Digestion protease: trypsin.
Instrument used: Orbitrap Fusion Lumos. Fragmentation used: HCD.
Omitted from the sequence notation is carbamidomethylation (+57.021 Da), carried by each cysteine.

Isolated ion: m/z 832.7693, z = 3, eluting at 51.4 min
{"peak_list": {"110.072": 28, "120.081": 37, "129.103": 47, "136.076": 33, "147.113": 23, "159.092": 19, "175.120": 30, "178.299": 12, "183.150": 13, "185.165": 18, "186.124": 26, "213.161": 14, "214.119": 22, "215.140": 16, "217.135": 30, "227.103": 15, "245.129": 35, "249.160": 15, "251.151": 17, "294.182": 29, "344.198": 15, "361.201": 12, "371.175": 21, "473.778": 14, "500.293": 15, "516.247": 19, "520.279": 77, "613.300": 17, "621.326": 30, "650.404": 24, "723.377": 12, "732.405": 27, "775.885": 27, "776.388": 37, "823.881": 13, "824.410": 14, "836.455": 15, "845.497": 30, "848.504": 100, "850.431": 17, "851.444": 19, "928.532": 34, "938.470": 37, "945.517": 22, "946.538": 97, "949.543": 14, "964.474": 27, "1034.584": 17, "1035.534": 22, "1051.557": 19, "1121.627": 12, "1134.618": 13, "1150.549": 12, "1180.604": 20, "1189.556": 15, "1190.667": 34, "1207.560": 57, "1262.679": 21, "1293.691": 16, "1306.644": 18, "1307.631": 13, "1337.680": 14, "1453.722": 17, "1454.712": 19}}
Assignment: KGFIANTLTPFVGDANTQTPEFK
Conf.: 99%
Mods: none
Molecular formula: C114H174N28O35
Calculated monoisotopic mass: 2495.2696 Da
Mass error: +6.6 ppm
Bonds covered: 14 of 22
Peaks accounted for: 120.081 = Imm-F; 129.103 = y1-H2O; 147.113 = y1; 186.124 = b2; 215.140 = internal TL; 217.135 = internal PF-CO; 227.103 = internal PE; 245.129 = internal PF; 294.182 = y2; 344.198 = internal PFV; 473.778 = b9++; 500.293 = b5-NH3; 516.247 = internal PFVGD; 520.279 = y4; 621.326 = y5; 732.405 = b7; 775.885 = y14++; 776.388 = y14++ 13C; 845.497 = b8; 850.431 = y7; 928.532 = b9-H2O; 946.538 = b9; 964.474 = y8; 1150.549 = y10; 1189.556 = y11-H2O; 1190.667 = b11; 1207.560 = y11; 1306.644 = y12; 1453.722 = y13